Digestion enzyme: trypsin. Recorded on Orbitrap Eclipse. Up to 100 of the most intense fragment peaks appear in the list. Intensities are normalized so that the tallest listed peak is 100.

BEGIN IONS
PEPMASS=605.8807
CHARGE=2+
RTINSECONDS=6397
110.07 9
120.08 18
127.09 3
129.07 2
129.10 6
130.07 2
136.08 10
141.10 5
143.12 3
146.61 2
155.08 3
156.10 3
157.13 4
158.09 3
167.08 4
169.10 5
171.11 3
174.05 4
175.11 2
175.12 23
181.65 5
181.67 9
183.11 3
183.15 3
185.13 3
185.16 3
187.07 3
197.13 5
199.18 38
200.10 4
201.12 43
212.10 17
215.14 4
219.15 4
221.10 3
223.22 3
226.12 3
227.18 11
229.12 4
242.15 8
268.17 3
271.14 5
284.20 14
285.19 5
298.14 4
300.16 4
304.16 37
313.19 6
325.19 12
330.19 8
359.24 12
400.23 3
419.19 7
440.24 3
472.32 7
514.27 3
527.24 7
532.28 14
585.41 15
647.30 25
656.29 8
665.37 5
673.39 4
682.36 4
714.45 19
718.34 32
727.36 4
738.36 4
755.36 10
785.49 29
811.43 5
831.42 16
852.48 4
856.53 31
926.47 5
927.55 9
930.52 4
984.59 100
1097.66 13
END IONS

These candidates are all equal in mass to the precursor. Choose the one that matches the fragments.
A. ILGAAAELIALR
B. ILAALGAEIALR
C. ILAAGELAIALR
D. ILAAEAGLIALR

A, that is, ILGAAAELIALR. Matches (b and y ions) = 12 for A, 6 for B, 7 for C and 7 for D.

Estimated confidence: confident, 99%
Peak assignments: 129.07 -> internal GA, 143.12 -> internal LG-CO, 157.13 -> internal IA-CO, 158.09 -> y1-NH3, 171.11 -> internal LG, 175.12 -> y1, 185.13 -> internal IA, 199.18 -> a2, 200.10 -> internal GAA, 227.18 -> b2, 242.15 -> internal LGA, 271.14 -> internal GAAA, 284.20 -> b3, 313.19 -> internal LGAA, 359.24 -> y3, 472.32 -> y4, 585.41 -> y5, 714.45 -> y6, 785.49 -> y7, 856.53 -> y8, 927.55 -> y9, 984.59 -> y10, 1097.66 -> y11
Likely interfering peptide: DIPNISDEVLADLDER/3 at m/z 605.30, with 229.12 -> b2, 304.16 -> y2, 419.19 -> y3, 647.30 -> y5, 718.34 -> y6, 755.36 -> b7, 831.42 -> y7